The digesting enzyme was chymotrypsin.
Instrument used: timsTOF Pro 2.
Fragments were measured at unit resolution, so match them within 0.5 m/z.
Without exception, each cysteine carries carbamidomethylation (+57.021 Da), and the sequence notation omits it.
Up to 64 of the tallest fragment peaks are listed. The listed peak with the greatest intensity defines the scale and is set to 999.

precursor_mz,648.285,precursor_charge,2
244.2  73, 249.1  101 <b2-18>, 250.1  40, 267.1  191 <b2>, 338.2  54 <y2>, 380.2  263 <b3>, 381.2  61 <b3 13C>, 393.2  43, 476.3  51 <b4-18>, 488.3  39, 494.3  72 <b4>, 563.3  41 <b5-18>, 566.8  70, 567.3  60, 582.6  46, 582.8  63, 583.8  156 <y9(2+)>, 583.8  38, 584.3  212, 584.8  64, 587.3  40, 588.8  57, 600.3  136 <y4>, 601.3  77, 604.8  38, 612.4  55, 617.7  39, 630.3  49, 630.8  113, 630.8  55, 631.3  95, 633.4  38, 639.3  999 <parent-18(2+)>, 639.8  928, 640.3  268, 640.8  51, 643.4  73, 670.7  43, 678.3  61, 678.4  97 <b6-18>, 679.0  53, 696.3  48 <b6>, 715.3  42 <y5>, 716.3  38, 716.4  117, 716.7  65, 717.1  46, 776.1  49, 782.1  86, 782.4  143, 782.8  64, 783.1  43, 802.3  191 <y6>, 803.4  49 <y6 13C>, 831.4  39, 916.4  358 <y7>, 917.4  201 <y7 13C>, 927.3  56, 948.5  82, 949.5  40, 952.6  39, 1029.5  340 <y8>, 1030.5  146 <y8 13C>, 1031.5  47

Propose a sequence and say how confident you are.
EHLNSDFDRY (99%)

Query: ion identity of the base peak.
m/z 639.3 is assigned as parent-18(2+), that is, the whole peptide after loss of water.

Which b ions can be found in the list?
b2, b3, b4 and b6.

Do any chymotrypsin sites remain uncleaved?
2, on the C-terminal side of L3 and F7.